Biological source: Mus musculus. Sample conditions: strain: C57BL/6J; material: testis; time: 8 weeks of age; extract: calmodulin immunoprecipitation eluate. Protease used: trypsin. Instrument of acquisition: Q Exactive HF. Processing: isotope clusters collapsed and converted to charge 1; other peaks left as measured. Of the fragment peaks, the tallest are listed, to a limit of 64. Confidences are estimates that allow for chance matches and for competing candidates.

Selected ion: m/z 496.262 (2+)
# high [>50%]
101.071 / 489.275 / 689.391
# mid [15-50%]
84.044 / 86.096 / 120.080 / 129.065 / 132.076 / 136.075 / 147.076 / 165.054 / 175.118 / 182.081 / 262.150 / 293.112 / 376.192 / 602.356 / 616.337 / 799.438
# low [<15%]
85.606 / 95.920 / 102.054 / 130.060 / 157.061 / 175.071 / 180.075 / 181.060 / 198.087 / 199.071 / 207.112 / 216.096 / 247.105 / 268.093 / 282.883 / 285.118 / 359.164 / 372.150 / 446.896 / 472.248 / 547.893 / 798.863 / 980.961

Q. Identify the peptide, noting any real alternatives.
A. SSQSLLNSR, firm, 99%

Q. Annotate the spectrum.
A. 101.07 -> immonium Q, 689.39 -> y6, 489.28 -> y4, 84.04 -> immonium Q-NH3, 86.10 -> immonium L/I, 799.44 -> y7-H2O, 147.08 -> a2, 376.19 -> y3, 602.36 -> y5, 262.15 -> y2, 175.12 -> y1, 175.07 -> b2, 285.12 -> b3-H2O, 198.09 -> SQ-H2O internal, 216.10 -> SQ internal, 372.15 -> b4-H2O, 157.06 -> b2-H2O, 359.16 -> y3-NH3, 472.25 -> y4-NH3